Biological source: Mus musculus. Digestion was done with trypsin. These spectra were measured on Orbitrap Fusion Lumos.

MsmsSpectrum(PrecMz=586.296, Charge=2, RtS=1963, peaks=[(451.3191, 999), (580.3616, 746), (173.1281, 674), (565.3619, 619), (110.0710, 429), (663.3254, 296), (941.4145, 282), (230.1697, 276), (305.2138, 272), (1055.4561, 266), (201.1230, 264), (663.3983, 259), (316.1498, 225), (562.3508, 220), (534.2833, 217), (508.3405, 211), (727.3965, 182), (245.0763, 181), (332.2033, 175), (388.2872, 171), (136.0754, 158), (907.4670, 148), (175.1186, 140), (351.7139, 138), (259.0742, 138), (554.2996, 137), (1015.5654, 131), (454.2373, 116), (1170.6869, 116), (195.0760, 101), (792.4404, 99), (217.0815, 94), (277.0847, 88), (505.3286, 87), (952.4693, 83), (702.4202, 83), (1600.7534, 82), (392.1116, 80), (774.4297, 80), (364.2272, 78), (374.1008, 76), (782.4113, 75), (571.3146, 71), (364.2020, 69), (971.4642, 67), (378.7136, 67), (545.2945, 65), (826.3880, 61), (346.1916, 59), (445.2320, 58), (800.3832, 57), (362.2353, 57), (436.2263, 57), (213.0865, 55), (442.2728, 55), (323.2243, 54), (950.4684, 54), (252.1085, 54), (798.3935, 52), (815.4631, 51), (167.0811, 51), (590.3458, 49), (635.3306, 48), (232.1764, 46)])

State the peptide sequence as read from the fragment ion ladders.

The precursor at m/z 586.296, charge 2+, has a neutral mass of 1170.577 Da.

Beginning at water plus a proton (19.018), read the y ions from the C-terminus:
y1 451.3191: +432.3013 = K(+304.21)
y2 580.3616: +129.0425 = E
y3 727.3965: +147.0349 = M(+15.99)
y5 971.4642: +244.0677 = perhaps D + E (order unknown)
The last y ion falls 200.12 short of MH+, which corresponds to perhaps L/I + S, or T + V (order unknown)

b ions: N-terminus first, starting mass one proton (1.007):
b2 201.1230: +200.1157 = perhaps L/I + S, or T + V (order unknown)
b3 316.1498: +115.0268 = D

Across the two ladders, b 316.1498 to the complement of y 727.3965: 129.05 = E

Combined: <200.1157>DEM[+15.9949]EK[+304.2071]. These steps give only the mass of each gap.

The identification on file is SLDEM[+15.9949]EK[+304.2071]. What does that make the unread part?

SL weighs 200.116, for the gap of 200.1157.
Total: 1170.576 Da calculated, 1170.577 Da from the precursor.

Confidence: secure, 99%
Explained peaks:
ion	m/z
y1+	451.3191
y2+	580.3616
a2+	173.1281
whole tag	305.2138
b2+	201.1230
y3-CH4SO+	663.3983
b3+	316.1498
y2-H2O+	562.3508
y3+	727.3965
y5-CH4SO+	907.4670
y4-CH4SO+	792.4404
int DEM[+15.9949]	392.1116
int DEM[+15.9949]-H2O	374.1008
y5+	971.4642